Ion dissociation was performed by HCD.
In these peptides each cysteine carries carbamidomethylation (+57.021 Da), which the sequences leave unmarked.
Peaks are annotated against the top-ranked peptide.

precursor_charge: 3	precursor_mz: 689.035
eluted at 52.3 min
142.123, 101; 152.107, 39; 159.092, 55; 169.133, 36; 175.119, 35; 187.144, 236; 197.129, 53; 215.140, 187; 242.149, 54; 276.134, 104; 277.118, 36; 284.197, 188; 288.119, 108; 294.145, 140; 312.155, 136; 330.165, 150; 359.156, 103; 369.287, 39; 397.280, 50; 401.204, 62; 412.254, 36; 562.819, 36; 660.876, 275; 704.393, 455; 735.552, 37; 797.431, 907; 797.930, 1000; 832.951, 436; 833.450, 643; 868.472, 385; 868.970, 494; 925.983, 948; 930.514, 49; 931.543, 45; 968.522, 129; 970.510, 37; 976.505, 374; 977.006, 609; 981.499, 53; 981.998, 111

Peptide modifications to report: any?
Nope.

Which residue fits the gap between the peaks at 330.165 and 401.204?
Measured gap 71.039 versus residue mass 71.037: a match to alanine (A).

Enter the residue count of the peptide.
Number of residues: 18.

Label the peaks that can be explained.
- y13++ 13C, 797.930
- y16++, 925.983
- y13++, 797.431
- y14++ 13C, 833.450
- y17++ 13C, 977.006
- y15++ 13C, 868.970
- y12++, 704.393
- y14++, 832.951
- y15++, 868.472
- y17++, 976.505
- y11++, 660.876
- a2, 187.144
- b2, 215.140
- b3, 330.165
- b3-H2O, 312.155
- y8, 968.522
- int TDA, 288.119
- int TDAA, 359.156
- b4, 401.204
- imm W, 159.092
- b2-H2O, 197.129
- y9++, 562.819
- y1, 175.119

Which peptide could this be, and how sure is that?
1. LTDAAWSPVRPTVFFTTR - confident, 99%